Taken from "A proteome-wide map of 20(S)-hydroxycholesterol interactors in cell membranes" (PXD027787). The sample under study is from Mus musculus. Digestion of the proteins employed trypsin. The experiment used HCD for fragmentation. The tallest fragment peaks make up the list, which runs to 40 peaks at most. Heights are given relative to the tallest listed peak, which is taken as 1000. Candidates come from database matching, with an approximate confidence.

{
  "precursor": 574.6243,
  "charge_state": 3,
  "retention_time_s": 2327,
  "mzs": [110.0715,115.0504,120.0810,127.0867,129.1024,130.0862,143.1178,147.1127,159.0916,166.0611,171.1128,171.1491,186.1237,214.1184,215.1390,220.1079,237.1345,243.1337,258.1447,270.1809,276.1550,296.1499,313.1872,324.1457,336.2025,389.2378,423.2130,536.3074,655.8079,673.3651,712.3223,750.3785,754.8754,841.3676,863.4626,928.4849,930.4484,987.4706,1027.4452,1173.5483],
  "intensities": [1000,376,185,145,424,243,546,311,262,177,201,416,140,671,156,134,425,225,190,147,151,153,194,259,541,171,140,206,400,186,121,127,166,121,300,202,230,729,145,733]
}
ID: (carb)-AVVVHWGPC(cam)HFLEK (confidence 0.85)
Modified residues: carbamylation on the N-terminus and carbamidomethylation on C9 | Mass error: +0.2 ppm | Backbone bonds with an ion: 12 of 13 | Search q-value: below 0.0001 | Protein match: Signal peptide peptidase-like 2A (Sppl2a, Q9JJF9) | Location: 90-103 | Organism: Mus musculus | Neutral mass: 1720.851 Da | Residues whose order the peaks leave open: P8-C9
Labelled peaks: 110.0715 is H immonium; 1173.5483 is y9; 987.4706 is y8; 214.1184 is b2; 336.2025 is VVH internal; 237.1345 is VH internal; 129.1024 is y1-H2O; 655.8079 is y10^2; 115.0504 is b1; 147.1127 is y1; 159.0916 is W immonium; 324.1457 is HW internal; 130.0862 is y1-NH3; 930.4484 is y7; 243.1337 is LE internal; 536.3074 is y4; 313.1872 is b3; 258.1447 is y2-H2O; 673.3651 is y5; 120.0810 is F immonium; 389.2378 is y3; 754.8754 is y12^2; 215.1390 is LE-CO internal; 296.1499 is HW-CO internal; 276.1550 is y2; 186.1237 is a2; 423.2130 is VHW internal